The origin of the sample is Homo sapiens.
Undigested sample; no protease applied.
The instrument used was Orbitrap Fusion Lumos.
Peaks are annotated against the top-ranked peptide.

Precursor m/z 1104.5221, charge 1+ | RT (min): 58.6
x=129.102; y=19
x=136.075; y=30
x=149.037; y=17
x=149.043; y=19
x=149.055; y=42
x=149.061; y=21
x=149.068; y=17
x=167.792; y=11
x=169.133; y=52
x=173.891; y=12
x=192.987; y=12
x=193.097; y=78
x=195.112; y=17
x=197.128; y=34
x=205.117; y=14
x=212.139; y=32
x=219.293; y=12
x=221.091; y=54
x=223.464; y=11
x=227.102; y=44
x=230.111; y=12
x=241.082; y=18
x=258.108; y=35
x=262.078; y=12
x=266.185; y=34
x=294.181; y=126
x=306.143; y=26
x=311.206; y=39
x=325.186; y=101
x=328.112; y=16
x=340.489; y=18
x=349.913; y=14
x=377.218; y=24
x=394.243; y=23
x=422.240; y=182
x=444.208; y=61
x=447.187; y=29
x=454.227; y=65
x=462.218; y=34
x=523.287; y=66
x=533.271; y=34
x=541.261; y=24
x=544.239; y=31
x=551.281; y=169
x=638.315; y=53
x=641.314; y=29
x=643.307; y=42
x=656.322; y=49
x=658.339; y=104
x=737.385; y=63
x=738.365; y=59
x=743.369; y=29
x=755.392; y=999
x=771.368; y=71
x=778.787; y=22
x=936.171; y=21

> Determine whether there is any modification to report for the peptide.
No reportable modification.

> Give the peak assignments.
y2 205.117 | y4 462.218 | y6 658.339 | y7 755.392 | b2 221.091 | b4 447.187 | b5 544.239 | b6 643.307 | b7 771.368 | y4-H2O 444.208 | y6-NH3 641.314 | y7-H2O 737.385 | y7-NH3 738.365 | a2 193.097 | a7 743.369 | internal PV-CO 169.133 | internal PP 195.112 | internal PV 197.128 | internal EP 227.102 | internal QE-CO 230.111 | internal QE 258.108 | internal PPV 294.181 | internal PVQ 325.186 | internal PPVQ 422.240 | internal PVQE 454.227 | internal PVQES 541.261 | internal PPVQE 551.281 | internal PPVQES 638.315 | imm Y 136.075

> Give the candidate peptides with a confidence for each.
GYEPPVQESV [very high, 99%]

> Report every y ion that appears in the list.
y2, y4, y6 and y7.

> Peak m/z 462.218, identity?
The ion y4 accounts for m/z 462.218: the last 4 residues (QESV), charge 1+.